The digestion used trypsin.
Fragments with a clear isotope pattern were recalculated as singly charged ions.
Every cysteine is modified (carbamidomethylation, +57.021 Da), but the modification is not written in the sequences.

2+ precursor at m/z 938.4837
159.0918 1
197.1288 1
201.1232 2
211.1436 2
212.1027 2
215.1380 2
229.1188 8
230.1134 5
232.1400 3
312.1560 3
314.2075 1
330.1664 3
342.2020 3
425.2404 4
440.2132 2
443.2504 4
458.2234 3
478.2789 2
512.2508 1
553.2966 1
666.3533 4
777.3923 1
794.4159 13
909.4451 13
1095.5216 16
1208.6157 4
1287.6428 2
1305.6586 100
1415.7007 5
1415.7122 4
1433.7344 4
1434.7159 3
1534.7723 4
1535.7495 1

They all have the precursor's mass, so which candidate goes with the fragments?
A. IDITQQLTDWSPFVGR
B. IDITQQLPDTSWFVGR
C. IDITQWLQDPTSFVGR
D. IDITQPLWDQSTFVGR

The answer is D. A count of matched b and y ions gives 8 for A, 8 for B, 9 for C and 13 for D.

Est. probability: 99%
Peaks accounted for:
y2: 232.14
y4: 478.28
y6: 666.35
y7: 794.42
y8: 909.45
y9: 1095.52
y10: 1208.62
y11: 1305.66
y12: 1433.73
y13: 1534.77
b2: 229.12
b3: 342.20
b4: 443.25
y7-NH3: 777.39
y11-H2O: 1287.64
y12-H2O: 1415.71
b4-H2O: 425.24
b5-H2O: 553.30
a2: 201.12
a3: 314.21
IT-H2O internal: 197.13
PL internal: 211.14
TQ-H2O internal: 212.10
IT internal: 215.14
TQ internal: 230.11
DIT-H2O internal: 312.16
DIT internal: 330.17
DITQ internal: 458.22
PLWD internal: 512.25
W immonium: 159.09